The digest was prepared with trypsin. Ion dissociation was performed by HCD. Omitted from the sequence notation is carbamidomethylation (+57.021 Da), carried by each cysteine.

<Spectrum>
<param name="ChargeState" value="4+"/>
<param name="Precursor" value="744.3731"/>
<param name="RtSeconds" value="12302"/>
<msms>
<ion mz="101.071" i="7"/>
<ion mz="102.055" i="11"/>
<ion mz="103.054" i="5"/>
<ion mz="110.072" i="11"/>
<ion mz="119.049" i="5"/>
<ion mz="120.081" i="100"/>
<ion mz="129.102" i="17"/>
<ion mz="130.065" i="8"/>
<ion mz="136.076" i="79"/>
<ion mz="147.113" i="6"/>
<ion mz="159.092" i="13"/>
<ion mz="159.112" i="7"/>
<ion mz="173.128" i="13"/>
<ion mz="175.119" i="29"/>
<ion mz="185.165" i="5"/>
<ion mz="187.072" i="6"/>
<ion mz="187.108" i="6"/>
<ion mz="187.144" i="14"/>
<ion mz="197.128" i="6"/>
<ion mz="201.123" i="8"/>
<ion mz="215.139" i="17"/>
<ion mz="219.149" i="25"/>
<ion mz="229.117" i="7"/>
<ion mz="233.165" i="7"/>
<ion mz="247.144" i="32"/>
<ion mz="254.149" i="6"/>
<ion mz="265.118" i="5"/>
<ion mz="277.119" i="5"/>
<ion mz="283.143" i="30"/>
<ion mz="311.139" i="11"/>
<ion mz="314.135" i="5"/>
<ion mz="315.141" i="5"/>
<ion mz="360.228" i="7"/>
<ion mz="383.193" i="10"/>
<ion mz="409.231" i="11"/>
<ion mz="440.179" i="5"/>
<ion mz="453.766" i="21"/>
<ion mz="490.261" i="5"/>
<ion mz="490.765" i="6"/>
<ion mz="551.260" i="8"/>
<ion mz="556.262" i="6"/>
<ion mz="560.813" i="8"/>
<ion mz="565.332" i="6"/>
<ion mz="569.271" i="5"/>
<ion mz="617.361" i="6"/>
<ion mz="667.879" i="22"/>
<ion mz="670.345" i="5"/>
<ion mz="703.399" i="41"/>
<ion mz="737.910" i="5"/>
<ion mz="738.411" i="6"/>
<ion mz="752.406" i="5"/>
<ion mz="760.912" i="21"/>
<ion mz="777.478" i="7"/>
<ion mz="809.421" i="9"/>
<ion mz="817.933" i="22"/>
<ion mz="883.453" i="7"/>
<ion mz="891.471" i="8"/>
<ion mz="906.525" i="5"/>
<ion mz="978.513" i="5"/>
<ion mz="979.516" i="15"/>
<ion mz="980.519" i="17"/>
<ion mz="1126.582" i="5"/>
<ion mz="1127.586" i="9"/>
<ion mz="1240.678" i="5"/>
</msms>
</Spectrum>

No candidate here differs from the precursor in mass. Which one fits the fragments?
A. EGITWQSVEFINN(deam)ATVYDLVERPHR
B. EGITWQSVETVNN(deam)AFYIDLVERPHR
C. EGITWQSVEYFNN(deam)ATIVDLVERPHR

EGITWQSVEYFNN(deam)ATIVDLVERPHR, choice C. Matched b and y ions: 6 for A, 6 for B and 13 for C.

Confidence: 0.98
Marked peaks:
m/z 101.071: Q immonium
m/z 102.055: a1+
m/z 110.072: H immonium
m/z 120.081: F immonium
m/z 136.076: Y immonium
m/z 159.092: W immonium
m/z 159.112: internal SV-CO
m/z 175.119: y1+
m/z 187.072: b2+
m/z 187.108: internal SV
m/z 187.144: internal IT-CO
m/z 197.128: internal IT-H2O
m/z 201.123: internal VE-CO
m/z 215.139: internal IT
m/z 229.117: internal VE
m/z 283.143: internal YF-CO
m/z 311.139: internal YF
m/z 383.193: b4-H2O+
m/z 409.231: y3+
m/z 440.179: internal EYF
m/z 453.766: y7++
m/z 560.813: y9++
m/z 565.332: y4+
m/z 569.271: b5-H2O+
m/z 617.361: y10++
m/z 667.879: y11++
m/z 703.399: y12++
m/z 752.406: y13-NH3++
m/z 760.912: y13++
m/z 809.421: y14-NH3++
m/z 817.933: y14++
m/z 891.471: y15++
m/z 906.525: y7+